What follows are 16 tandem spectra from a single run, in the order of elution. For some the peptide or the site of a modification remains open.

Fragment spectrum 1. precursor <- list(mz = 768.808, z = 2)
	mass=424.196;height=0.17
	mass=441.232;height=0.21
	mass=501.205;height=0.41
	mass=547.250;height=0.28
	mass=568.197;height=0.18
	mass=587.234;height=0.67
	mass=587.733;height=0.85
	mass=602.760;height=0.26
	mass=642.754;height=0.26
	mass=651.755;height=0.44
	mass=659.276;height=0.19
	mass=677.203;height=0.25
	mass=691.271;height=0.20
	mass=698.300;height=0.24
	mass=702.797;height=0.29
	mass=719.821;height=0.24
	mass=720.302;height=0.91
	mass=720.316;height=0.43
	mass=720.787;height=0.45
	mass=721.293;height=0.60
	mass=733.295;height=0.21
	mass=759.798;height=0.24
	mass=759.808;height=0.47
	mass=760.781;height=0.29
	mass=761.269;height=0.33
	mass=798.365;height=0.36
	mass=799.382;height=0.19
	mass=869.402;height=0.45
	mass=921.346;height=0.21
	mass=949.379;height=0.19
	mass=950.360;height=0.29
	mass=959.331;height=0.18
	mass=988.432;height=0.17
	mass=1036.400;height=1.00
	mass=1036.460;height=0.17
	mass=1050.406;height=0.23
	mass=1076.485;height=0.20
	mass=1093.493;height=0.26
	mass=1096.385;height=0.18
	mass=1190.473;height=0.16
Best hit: AYEHSAY[Phospho]GHHER (confidence 95%)
Fragment annotation: y_3-NH3 = 424.196, b_4 = 501.205, y_9²⁺ = 587.234, y_9²⁺ M+1 = 587.733, y_10-H2O²⁺ = 642.754, y_10²⁺ = 651.755, b_6 = 659.276, parent-H3PO4²⁺ = 719.821, y_11²⁺ = 733.295, parent-H2O²⁺ = 759.798, y_7 = 949.379, b_8 = 959.331, y_8 = 1036.400, b_9 = 1096.385

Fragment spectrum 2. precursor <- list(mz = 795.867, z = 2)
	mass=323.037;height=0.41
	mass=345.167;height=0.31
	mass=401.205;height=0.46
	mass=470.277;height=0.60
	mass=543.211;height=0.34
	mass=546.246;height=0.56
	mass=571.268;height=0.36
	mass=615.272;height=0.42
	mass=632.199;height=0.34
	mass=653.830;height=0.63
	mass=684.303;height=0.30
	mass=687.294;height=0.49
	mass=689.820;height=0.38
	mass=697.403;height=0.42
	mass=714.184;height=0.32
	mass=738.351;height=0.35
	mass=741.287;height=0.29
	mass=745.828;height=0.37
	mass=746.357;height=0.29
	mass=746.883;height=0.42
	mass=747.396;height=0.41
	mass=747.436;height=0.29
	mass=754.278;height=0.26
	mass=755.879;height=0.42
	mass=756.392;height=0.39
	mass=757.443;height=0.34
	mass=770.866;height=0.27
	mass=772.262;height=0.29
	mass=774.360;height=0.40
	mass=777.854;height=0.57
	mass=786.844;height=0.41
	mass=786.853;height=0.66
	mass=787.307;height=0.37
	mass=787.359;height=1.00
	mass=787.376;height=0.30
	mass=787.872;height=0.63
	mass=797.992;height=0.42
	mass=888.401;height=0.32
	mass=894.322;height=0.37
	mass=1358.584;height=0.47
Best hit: RLAEQVSSY[Phospho]NESK (confidence 25%); else RLAEQVS[Phospho]SYNESK (confidence 20%); else RLAEQVSS[Phospho]YNESK (confidence 10%)
Fragment annotation (top candidate): b_4 = 470.277, b_6 = 697.403, parent-H3PO4²⁺ = 746.883, parent-H2O²⁺ = 786.853, parent-NH3²⁺ = 787.359, y_7 = 894.322

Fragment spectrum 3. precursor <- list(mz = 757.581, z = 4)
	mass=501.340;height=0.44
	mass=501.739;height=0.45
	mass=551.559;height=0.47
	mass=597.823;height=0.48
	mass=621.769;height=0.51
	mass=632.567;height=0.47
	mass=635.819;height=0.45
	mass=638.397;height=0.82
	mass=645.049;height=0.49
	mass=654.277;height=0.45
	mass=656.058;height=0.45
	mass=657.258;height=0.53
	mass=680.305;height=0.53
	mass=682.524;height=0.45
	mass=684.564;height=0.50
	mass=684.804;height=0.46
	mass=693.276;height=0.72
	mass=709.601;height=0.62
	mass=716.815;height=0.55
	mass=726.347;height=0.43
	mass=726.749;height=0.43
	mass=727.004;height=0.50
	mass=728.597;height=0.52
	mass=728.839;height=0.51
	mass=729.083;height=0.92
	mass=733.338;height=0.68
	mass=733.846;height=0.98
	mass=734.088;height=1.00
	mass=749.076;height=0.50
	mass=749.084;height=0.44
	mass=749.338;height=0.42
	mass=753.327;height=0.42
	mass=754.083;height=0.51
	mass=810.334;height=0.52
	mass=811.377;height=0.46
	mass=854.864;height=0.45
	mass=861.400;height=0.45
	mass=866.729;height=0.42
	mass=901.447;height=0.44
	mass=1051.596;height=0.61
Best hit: YEHANDDKS[Phospho]SLKS[Phospho]DPEGENIHAGLLK (confidence 20%); else YEHANDDKSS[Phospho]LKS[Phospho]DPEGENIHAGLLK (confidence 15%); else YEHANDDKS[Phospho]S[Phospho]LKSDPEGENIHAGLLK (confidence 5%); else Y[Phospho]EHANDDKS[Phospho]SLKSDPEGENIHAGLLK (confidence 5%)
Fragment annotation (top candidate): y_5 = 501.340, b_11-H3PO4²⁺ = 621.769, y_6 = 638.397, y_25⁴⁺ = 716.815, parent-NH3⁴⁺ = 753.327, y_23³⁺ = 866.729, y_10 = 1051.596

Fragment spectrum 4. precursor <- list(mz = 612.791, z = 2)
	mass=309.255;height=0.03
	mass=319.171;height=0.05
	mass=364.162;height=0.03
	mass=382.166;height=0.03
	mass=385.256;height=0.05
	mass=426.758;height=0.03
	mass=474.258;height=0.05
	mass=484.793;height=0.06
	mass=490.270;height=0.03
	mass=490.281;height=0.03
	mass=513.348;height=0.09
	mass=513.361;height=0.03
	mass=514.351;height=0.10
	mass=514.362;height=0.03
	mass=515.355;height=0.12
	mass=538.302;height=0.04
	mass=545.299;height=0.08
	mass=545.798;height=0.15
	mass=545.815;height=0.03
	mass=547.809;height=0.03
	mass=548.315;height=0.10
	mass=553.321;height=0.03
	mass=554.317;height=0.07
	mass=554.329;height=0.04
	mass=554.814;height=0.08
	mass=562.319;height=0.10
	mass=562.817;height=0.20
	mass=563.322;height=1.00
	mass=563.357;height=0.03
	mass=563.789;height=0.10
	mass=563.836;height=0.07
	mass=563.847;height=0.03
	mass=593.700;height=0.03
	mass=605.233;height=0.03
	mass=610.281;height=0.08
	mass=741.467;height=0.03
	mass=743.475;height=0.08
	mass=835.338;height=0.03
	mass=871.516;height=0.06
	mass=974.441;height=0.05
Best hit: HLY[Phospho]VVVDGSR (confidence 60%)
Fragment annotation: y_3 = 319.171, y_8 = 974.441

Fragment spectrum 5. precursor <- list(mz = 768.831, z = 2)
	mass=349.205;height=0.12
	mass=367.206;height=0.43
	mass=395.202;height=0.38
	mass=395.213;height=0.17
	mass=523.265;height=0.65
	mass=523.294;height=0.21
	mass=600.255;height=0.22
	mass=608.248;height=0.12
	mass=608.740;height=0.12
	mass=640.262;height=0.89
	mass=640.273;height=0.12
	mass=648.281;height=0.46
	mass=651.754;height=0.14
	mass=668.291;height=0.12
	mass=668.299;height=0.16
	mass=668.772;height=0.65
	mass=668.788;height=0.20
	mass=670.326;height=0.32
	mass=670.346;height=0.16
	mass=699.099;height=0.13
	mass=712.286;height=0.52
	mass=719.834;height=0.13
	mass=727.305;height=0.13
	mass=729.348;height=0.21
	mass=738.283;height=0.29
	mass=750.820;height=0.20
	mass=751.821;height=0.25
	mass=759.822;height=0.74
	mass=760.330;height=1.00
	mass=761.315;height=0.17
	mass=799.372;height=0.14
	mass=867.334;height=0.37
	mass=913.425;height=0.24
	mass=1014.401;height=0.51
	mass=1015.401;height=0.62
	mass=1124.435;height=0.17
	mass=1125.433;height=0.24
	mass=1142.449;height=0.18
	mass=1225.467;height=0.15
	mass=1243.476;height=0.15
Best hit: LSGHQFENY[Phospho]SFK (confidence 99%)
Fragment annotation: a_4 = 367.206, b_4 = 395.202, b_5 = 523.265, y_9²⁺ = 640.262, y_10²⁺ = 668.772, b_6 = 670.326, y_11²⁺ = 712.286, parent-H3PO4²⁺ = 719.834, y_5 = 738.283, parent-H2O²⁺ = 759.822, parent-NH3²⁺ = 760.330, b_7 = 799.372, y_6 = 867.334, b_8 = 913.425, y_7 = 1014.401, y_7 M+1 = 1015.401, y_8-H2O = 1124.435, y_8-NH3 = 1125.433, y_8 = 1142.449, b_10-H2O = 1225.467, b_10 = 1243.476

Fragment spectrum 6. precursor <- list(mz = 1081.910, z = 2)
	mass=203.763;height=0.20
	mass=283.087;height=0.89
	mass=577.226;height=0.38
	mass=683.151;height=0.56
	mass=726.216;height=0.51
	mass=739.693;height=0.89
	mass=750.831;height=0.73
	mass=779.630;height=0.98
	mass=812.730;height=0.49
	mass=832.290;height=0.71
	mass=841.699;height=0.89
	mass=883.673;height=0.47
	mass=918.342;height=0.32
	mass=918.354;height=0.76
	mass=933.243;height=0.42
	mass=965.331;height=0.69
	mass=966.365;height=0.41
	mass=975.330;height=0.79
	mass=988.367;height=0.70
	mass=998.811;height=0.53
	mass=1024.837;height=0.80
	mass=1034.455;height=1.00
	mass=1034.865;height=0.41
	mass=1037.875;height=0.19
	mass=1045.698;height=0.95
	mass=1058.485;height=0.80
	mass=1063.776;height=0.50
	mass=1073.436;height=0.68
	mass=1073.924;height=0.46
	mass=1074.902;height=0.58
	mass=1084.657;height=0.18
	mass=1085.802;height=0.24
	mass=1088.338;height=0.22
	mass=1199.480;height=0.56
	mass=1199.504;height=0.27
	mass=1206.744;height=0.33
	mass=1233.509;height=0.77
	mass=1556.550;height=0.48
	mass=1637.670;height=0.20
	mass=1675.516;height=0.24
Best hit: STPYSAY[Phospho]DPETY[Phospho]TGHWK (confidence 55%)
Fragment annotation: b_7-H2O = 832.290, b_8 = 965.331, y_11 = 1556.550

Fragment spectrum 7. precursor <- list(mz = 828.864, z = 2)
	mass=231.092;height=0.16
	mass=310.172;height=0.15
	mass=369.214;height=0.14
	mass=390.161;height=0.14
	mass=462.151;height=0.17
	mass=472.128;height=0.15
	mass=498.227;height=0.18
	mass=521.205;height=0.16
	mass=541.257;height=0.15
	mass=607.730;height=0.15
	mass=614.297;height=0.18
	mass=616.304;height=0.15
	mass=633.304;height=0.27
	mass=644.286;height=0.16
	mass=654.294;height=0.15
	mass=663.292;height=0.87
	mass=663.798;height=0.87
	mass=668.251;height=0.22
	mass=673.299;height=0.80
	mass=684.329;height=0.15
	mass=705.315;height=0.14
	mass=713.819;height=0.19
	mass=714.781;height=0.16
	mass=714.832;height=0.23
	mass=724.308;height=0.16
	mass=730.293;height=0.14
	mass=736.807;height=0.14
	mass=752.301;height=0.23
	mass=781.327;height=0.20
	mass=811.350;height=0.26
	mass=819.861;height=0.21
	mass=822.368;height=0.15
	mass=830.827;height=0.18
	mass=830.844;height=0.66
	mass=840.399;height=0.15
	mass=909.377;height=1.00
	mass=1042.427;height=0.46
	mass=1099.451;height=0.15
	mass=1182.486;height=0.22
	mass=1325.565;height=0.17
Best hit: TETPSVSSSLY[Phospho]SYR (confidence 50%); else TETPSVSSSLYSY[Phospho]R (confidence 35%)
Fragment annotation (top candidate): b_5-H2O = 498.227, y_11-H2O²⁺ = 654.294, y_11²⁺ = 663.292, y_11²⁺ M+1 = 663.798, y_4 = 668.251, b_7-H2O = 684.329, y_12-NH3²⁺ = 705.315, y_12²⁺ = 713.819, y_5 = 781.327, parent-H2O²⁺ = 819.861, y_8 = 1042.427, y_11 = 1325.565

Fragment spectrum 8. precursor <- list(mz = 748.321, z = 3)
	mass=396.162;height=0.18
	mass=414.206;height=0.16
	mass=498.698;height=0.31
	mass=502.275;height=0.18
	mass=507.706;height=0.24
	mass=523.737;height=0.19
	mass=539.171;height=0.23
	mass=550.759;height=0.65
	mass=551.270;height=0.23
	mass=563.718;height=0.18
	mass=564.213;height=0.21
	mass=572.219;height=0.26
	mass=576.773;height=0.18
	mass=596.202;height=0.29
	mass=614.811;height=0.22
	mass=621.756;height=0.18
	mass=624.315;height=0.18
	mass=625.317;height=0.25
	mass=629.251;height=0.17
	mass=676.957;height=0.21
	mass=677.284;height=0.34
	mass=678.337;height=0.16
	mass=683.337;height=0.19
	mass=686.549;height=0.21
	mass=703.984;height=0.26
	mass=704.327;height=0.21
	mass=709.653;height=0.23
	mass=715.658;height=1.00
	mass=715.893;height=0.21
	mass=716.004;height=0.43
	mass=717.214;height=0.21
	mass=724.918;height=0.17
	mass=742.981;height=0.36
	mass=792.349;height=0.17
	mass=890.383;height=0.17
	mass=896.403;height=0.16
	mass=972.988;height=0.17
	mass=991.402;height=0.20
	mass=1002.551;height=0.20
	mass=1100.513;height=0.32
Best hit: SES[Phospho]PFRETEPLVS[Phospho]PHQDK (confidence 55%); else S[Phospho]ESPFRETEPLVS[Phospho]PHQDK (confidence 30%)
Fragment annotation (top candidate): y_6²⁺ = 396.162, b_8-H2O²⁺ = 498.698, b_8²⁺ = 507.706, y_9²⁺ = 550.759, b_9-NH3²⁺ = 563.718, b_9²⁺ = 572.219, y_5 = 624.315, b_11²⁺ = 677.284, parent-H3PO4³⁺ = 715.658, y_7 = 890.383, b_16²⁺ = 991.402, y_9-H3PO4 = 1002.551, y_9 = 1100.513

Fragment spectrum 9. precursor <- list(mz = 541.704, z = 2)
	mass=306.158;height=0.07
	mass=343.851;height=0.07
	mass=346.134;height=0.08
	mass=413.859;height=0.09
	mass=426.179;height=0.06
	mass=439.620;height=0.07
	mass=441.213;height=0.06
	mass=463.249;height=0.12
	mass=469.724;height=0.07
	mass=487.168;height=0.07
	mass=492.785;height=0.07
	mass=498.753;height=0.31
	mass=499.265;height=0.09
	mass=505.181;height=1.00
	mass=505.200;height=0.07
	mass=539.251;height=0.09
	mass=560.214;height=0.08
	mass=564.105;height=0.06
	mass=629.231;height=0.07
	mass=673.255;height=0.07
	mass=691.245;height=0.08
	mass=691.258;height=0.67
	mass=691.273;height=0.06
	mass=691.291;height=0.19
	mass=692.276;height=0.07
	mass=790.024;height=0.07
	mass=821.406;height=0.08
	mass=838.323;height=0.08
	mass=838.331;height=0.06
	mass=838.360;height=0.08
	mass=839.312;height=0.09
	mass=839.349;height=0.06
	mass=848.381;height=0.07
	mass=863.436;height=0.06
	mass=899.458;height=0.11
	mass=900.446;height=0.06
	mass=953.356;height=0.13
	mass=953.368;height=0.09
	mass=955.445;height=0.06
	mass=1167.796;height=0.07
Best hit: EDFWSY[Phospho]R (confidence 99%)
Fragment annotation: y_4²⁺ = 346.134, y_3-H2O = 487.168, y_3 = 505.181, b_4-H2O = 560.214, y_4-H2O = 673.255, y_4 = 691.258, y_5 = 838.331, y_6 = 953.356

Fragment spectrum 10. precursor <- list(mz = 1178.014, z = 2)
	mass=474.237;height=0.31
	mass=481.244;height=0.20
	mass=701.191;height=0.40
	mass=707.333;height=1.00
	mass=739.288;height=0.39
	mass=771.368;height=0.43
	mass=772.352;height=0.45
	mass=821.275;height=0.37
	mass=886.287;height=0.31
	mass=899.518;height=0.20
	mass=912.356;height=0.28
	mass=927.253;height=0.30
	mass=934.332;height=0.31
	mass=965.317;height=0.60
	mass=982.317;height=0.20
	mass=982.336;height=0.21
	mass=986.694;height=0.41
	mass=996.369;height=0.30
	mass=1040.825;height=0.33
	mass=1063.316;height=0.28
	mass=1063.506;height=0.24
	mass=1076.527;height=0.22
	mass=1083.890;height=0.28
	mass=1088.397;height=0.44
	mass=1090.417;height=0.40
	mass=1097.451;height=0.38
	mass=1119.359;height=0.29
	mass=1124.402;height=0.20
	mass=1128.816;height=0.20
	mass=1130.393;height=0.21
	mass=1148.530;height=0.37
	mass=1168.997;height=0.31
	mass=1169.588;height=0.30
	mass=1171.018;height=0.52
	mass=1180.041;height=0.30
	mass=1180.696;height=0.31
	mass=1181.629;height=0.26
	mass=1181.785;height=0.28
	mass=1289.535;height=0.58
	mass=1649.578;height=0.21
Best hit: FQSDSSSY[Phospho]PTVDSNSLLGQSR (confidence 50%)
Fragment annotation: b_7 = 739.288, b_8 = 982.317, y_10 = 1076.527, parent-H2O²⁺ = 1168.997

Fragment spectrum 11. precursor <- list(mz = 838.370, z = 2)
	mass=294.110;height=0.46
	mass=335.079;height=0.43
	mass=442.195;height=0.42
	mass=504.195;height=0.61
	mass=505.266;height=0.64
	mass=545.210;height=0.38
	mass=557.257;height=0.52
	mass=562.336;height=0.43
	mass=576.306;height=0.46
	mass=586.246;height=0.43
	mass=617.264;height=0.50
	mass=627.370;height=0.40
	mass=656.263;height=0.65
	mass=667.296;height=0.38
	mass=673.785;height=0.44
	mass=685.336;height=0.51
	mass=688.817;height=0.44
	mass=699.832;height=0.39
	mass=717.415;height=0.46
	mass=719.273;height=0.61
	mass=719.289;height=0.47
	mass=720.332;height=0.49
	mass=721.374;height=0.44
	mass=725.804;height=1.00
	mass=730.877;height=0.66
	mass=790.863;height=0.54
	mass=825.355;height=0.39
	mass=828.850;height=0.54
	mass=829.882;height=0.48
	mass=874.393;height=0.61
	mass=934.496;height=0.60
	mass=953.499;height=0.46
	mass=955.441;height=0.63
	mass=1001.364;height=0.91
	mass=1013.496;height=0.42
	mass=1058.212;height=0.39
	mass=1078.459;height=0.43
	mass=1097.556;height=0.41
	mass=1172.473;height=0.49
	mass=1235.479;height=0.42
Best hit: YDLIAVS[Phospho]NHYGGMR (confidence 60%); else YDLIAVSNHY[Phospho]GGMR (confidence 30%)
Fragment annotation (top candidate): b_4 = 505.266, b_5 = 576.306, y_10²⁺ = 586.246, y_6 = 720.332, y_8 = 1001.364

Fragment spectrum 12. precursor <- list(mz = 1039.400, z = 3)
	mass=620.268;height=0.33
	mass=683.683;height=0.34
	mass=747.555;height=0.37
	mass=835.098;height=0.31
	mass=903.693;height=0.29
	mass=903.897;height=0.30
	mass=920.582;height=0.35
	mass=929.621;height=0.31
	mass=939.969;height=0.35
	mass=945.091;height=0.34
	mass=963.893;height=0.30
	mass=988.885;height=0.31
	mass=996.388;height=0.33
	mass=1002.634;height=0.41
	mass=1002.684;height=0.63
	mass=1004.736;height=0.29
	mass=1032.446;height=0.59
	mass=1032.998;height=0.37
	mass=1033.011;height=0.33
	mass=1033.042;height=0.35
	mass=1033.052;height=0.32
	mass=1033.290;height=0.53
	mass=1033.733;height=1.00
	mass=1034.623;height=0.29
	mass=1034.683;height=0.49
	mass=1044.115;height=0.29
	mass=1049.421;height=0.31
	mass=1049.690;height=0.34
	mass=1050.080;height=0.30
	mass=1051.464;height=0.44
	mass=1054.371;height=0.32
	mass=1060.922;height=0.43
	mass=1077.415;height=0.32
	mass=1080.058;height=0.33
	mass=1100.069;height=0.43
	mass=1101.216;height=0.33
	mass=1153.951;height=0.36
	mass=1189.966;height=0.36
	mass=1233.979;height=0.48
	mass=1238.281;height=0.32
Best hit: EFMEDSAGEGATEFHDY[Phospho]EGGGIGEGEGMK (confidence 60%)
Fragment annotation: y_28³⁺ = 996.388, parent-NH3³⁺ = 1033.733, b_18-H2O²⁺ = 1054.371, y_20²⁺ = 1060.922, y_22²⁺ = 1153.951, b_23²⁺ = 1233.979

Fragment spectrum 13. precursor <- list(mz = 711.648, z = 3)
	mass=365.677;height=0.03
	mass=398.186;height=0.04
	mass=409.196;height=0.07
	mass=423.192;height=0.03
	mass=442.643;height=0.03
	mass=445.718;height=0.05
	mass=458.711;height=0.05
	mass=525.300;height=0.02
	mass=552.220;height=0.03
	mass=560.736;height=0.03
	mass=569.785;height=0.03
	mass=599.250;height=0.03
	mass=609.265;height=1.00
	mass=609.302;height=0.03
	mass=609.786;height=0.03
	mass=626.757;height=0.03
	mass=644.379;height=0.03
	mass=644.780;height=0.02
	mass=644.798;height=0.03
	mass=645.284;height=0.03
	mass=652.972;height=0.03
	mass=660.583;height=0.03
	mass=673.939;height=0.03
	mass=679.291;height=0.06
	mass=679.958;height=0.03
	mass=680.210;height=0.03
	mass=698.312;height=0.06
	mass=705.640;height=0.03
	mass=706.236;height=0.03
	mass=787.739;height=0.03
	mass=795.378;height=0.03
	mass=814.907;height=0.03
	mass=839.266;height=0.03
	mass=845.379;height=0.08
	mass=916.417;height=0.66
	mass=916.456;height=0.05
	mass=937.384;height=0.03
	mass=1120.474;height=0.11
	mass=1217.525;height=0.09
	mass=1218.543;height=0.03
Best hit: AERDPEFAPPSDY[Phospho]FVGQK (confidence 55%)
Fragment annotation: b_7²⁺ = 423.192, b_8²⁺ = 458.711, y_9-NH3²⁺ = 552.220, y_9²⁺ = 560.736, y_10²⁺ = 609.265, y_11²⁺ = 644.780, y_11²⁺ M+1 = 645.284, b_6 = 698.312, parent-H2O³⁺ = 705.640, b_7 = 845.379, b_8 = 916.417, y_9 = 1120.474, y_10 = 1217.525

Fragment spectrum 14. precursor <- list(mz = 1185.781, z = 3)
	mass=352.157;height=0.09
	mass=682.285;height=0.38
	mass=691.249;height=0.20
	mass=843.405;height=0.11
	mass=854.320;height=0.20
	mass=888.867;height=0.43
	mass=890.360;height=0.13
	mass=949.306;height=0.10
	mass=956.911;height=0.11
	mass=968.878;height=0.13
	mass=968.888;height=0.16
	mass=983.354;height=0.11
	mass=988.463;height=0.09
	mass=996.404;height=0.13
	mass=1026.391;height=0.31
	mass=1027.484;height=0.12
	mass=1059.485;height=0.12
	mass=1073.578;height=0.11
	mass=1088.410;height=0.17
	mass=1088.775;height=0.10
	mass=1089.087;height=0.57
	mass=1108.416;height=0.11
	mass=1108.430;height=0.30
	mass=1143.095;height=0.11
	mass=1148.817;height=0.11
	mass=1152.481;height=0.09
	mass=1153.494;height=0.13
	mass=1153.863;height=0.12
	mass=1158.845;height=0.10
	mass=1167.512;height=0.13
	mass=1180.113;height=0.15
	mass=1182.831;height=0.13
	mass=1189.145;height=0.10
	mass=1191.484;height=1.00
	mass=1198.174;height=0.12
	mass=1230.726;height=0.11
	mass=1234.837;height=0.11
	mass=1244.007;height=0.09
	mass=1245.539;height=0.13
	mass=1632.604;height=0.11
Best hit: [Acetyl]-SYPADDYESEAAYDPYAYPSDY[Phospho]DMHTGDPK (confidence 25%); else [Acetyl]-SYPADDYESEAAYDPYAY[Phospho]PSDYDMHTGDPK (confidence 20%); else [Acetyl]-SYPADDYESEAAYDPY[Phospho]AYPSDYDMHTGDPK (confidence 10%)
Fragment annotation (top candidate): b_6 = 691.249, b_7 = 854.320, y_16²⁺ = 968.878, b_8 = 983.354, y_17²⁺ = 1026.391, y_28³⁺ = 1088.410, parent-NH3³⁺ = 1180.113

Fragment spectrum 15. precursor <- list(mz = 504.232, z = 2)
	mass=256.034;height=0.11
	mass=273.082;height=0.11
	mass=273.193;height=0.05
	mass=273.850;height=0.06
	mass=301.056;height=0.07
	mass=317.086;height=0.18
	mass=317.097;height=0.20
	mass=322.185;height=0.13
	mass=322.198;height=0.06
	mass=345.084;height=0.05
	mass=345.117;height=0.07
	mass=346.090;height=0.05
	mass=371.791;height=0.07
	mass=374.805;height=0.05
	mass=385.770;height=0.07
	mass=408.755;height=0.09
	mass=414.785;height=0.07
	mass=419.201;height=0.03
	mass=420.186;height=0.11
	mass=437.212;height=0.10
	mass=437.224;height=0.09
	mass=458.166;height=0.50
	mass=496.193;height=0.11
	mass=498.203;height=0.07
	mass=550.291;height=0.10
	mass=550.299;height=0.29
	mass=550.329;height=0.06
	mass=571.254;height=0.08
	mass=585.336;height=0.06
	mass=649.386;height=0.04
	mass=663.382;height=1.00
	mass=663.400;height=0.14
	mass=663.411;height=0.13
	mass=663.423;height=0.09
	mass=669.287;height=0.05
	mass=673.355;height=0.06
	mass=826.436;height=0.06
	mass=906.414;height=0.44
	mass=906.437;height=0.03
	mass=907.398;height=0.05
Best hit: TY[Phospho]LLDFR (confidence 99%)
Fragment annotation: a_2 = 317.086, y_2 = 322.185, b_2 = 345.084, y_3-H2O = 419.201, y_3-NH3 = 420.186, y_3 = 437.212, b_3 = 458.166, y_4 = 550.299, b_4 = 571.254, y_5 = 663.382, y_6 = 906.414

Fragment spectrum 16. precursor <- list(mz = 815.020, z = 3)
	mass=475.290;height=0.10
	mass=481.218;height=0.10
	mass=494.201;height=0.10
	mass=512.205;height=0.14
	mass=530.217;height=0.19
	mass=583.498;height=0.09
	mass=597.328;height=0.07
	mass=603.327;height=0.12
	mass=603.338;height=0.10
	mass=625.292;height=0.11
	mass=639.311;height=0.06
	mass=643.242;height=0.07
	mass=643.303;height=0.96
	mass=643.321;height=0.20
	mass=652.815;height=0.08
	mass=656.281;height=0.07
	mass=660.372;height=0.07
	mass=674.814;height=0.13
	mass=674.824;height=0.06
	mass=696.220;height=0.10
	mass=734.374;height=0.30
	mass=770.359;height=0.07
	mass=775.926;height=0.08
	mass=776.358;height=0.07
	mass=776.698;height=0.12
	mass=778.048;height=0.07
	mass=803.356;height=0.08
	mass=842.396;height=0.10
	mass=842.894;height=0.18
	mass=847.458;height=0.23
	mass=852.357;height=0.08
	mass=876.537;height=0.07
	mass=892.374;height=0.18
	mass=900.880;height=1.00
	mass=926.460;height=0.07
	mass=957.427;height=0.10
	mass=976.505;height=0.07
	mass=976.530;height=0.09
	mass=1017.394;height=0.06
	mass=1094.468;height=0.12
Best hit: EQNSALPTS[Phospho]SQDEELMEVVEK (confidence 40%); else EQNSALPTSS[Phospho]QDEELMEVVEK (confidence 35%); else EQNSALPT[Phospho]SSQDEELMEVVEK (confidence 10%)
Fragment annotation (top candidate): b_5-H2O = 512.205, b_5 = 530.217, y_5 = 603.338, b_6-H2O = 625.292, b_6 = 643.303, y_11²⁺ = 674.814, internal PTS[Phospho]SQD = 696.220, y_6 = 734.374, y_14-H3PO4²⁺ = 803.356, y_7 = 847.458, y_14²⁺ = 852.357, y_15-NH3²⁺ = 892.374, y_15²⁺ = 900.880, y_16²⁺ = 957.427, y_8 = 976.505

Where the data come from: Taxonomy: Homo sapiens. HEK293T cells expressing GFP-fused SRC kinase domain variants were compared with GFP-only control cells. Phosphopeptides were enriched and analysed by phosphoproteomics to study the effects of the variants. Conditions of this sample: strain: HEK293T; material: cell lysate; extract: TiO2 phosphopeptide enrichment. Digest: trypsin.